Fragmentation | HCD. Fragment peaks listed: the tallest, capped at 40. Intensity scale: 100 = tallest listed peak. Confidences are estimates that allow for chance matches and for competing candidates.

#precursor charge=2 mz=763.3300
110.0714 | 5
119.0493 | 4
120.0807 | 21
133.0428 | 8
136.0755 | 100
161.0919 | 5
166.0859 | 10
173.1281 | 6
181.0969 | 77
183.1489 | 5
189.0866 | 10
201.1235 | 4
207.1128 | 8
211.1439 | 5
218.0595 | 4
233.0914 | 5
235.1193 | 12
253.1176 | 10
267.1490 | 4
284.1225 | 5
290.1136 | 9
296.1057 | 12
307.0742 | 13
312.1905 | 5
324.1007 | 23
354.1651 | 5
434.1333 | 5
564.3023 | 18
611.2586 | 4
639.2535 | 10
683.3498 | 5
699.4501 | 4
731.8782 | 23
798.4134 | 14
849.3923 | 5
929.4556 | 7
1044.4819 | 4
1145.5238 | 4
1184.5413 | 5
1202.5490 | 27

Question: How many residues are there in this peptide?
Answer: Residue count: 13.

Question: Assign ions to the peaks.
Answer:
ion	m/z
y1+ +F	166.0859
y2+ +S	253.1176
y3+ +T	354.1651
y5+ +PI	564.3023
y7+ +PH	798.4134
y8+ +M	929.4556
y9+ +D	1044.4819
y10+ +T	1145.5238
y11+ +G	1202.5490
b2+ +YC[Carbamidomethyl]	324.1007
y6-H2O+	683.3498
y11-H2O+	1184.5413
a2+	296.1057
internal TS-CO	161.0919
internal PI-CO	183.1489
internal TS	189.0866
internal PI	211.1439
internal C[Carbamidomethyl]G	218.0595
internal PH	235.1193
internal PIT	312.1905
internal C[Carbamidomethyl]GTD	434.1333
Imm-H	110.0714
Imm-F	120.0807
Imm-C(cam)	133.0428
Imm-Y	136.0755

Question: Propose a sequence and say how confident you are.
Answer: YC[Carbamidomethyl]GTDMPHPITSF (near certain)